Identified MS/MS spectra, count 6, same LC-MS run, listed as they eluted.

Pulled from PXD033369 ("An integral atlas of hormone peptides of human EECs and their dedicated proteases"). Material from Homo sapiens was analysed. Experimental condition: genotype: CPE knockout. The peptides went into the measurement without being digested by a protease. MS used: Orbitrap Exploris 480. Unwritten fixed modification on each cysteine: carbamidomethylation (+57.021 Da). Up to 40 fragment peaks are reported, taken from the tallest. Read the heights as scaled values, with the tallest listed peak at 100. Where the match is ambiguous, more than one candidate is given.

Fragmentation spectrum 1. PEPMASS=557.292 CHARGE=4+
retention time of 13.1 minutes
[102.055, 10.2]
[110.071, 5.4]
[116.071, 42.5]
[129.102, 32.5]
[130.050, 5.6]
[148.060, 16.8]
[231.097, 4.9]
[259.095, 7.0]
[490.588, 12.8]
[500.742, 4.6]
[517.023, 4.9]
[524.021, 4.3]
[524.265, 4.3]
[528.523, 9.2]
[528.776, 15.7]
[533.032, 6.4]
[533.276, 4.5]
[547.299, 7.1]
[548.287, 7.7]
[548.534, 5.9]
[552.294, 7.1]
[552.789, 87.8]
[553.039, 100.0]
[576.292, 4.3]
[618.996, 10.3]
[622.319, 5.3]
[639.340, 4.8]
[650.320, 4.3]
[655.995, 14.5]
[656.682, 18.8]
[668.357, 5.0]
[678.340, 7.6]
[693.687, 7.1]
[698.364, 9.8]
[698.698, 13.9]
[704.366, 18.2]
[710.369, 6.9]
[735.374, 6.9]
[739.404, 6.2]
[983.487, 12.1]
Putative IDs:
1. EEIKKEPEKPIDREKTCP, 90%
Fragment ions: 102.055 (a1), 116.071 (y1), 231.097 (a2), 259.095 (b2), 490.588 (y12 3+), 500.742 (y8-H2O 2+), 547.299 (b9-H2O 2+), 552.789 (parent-H2O 4+), 553.039 (parent-NH3 4+), 576.292 (y14 3+), 618.996 (y15 3+), 622.319 (y10 2+), 656.682 (y16 3+), 678.340 (y11-NH3 2+), 704.366 (b17 3+), 710.369 (b12-NH3 2+), 735.374 (y12 2+), 739.404 (b6-H2O), 983.487 (b8)

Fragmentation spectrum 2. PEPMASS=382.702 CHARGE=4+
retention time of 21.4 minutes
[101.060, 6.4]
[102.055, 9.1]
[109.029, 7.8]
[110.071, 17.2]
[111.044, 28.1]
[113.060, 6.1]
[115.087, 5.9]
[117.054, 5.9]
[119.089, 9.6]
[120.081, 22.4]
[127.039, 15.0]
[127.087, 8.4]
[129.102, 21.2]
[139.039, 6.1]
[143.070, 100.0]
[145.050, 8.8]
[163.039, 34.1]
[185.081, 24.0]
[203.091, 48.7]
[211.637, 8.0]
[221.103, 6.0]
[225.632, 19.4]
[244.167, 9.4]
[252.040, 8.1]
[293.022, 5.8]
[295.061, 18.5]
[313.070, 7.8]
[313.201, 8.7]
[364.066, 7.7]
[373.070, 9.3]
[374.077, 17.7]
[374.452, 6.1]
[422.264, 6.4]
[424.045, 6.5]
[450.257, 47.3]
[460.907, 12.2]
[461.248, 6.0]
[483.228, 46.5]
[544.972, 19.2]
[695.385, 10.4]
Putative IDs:
1. RGVHIPNCDKKGF, 90%
Fragment ions: 110.071 (imm. H), 120.081 (imm. F), 225.632 (b4 2+), 313.201 (b3), 422.264 (a4), 450.257 (b4), 483.228 (y8 2+)

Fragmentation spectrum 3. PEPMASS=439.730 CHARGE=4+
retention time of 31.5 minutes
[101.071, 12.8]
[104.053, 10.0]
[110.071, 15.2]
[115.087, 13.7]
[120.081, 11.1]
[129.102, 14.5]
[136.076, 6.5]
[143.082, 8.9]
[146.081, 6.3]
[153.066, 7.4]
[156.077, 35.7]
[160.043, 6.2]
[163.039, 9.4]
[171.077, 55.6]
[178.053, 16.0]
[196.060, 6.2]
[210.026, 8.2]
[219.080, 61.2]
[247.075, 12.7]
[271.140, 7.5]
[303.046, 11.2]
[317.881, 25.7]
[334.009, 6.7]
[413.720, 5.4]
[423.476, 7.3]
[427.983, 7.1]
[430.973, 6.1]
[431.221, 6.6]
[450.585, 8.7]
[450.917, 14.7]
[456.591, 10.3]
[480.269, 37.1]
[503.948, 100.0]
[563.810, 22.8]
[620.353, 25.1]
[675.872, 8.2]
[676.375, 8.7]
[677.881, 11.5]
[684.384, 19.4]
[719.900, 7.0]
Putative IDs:
1. DMAAQITKRKWEAAH, 90%
Fragment ions: 101.071 (imm. Q), 104.053 (imm. M), 110.071 (imm. H), 115.087 (int. AA-CO), 143.082 (int. AA), 156.077 (y1), 219.080 (a2), 247.075 (b2), 271.140 (int. AAQ), 456.591 (y11 3+), 480.269 (y12 3+), 503.948 (y13 3+), 563.810 (y9 2+), 620.353 (y10 2+), 675.872 (y11-NH3 2+), 676.375 (y11-NH3 2+ isotope), 684.384 (y11 2+), 719.900 (y12 2+)

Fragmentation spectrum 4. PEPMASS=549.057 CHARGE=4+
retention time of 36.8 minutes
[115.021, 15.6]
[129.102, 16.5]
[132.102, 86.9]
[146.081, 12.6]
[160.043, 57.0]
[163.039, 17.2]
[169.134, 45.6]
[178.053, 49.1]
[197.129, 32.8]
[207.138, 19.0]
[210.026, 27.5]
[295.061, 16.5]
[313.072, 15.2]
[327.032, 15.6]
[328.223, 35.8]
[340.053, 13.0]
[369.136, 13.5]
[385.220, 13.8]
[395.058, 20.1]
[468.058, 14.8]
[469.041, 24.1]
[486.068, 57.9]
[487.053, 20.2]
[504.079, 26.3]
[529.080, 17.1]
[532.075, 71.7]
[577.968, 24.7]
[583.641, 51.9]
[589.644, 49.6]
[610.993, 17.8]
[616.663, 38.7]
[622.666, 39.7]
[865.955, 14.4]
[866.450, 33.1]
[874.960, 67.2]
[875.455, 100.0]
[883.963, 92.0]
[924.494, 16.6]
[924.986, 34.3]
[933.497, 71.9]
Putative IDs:
1. QKQPEKNAGPTARTSATVPVL, 90%
Fragment ions: 132.102 (y1), 169.134 (int. VP-CO), 197.129 (int. VP), 328.223 (y3), 385.220 (b3), 589.644 (b17 3+), 622.666 (b18 3+), 874.960 (b17-H2O 2+), 875.455 (b17-NH3 2+), 883.963 (b17 2+), 924.494 (b8), 924.986 (b18-NH3 2+), 933.497 (b18 2+)

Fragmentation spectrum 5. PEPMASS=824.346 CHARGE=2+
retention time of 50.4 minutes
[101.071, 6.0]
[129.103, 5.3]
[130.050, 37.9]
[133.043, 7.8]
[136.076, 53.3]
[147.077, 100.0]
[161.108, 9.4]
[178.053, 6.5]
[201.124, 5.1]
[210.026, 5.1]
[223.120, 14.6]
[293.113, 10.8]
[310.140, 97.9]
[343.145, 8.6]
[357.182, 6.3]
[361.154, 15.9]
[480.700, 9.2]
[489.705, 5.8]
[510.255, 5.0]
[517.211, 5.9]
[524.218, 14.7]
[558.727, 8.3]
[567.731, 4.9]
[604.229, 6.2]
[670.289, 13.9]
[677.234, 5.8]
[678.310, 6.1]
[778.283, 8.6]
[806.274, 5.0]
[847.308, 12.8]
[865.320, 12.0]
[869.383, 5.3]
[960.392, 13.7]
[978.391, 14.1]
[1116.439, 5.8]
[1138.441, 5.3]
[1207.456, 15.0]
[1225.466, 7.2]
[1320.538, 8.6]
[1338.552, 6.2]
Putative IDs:
1. VEQCCTSICSLYQ, 99%
Fragment ions: 101.071 (imm. Q), 130.050 (y1-NH3), 133.043 (imm. C(cam)), 136.076 (imm. Y), 147.077 (y1), 201.124 (a2), 293.113 (y2-NH3), 310.140 (y2), 343.145 (int. SIC-H2O), 357.182 (b3), 361.154 (int. SIC), 510.255 (y4), 517.211 (b4), 524.218 (int. CSLY), 670.289 (y5), 677.234 (b5), 778.283 (b6), 847.308 (b7-H2O), 865.320 (b7), 960.392 (b8-H2O), 978.391 (b8), 1138.441 (b9), 1207.456 (b10-H2O), 1225.466 (b10), 1320.538 (b11-H2O), 1338.552 (b11)

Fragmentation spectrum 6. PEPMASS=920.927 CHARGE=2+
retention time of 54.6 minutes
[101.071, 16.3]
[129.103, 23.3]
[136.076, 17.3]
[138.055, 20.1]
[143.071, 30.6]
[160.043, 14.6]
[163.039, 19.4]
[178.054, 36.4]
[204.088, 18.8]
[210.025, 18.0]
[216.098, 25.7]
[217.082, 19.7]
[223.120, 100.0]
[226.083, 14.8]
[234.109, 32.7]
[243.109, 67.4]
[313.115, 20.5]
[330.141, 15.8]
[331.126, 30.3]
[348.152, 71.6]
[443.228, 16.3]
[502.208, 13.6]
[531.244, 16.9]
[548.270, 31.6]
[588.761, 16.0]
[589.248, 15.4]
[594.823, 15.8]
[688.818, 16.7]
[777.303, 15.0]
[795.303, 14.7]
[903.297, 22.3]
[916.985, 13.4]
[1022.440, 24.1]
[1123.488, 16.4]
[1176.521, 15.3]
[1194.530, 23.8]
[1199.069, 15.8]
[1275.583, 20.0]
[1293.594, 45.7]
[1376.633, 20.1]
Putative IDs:
1. GGGYGGASGMGGITAVTVNQS, 90%
Fragment ions: 101.071 (imm. Q), 136.076 (imm. Y), 216.098 (y2-H2O), 217.082 (y2-NH3), 234.109 (y2), 243.109 (int. NQ), 330.141 (y3-H2O), 331.126 (y3-NH3), 348.152 (y3), 443.228 (int. TVNQ), 502.208 (b7-H2O), 531.244 (y5-NH3), 548.270 (y5), 777.303 (b10-H2O), 1022.440 (b13), 1123.488 (b14), 1176.521 (b15-H2O), 1194.530 (b15), 1275.583 (b16-H2O), 1293.594 (b16), 1376.633 (b17-H2O)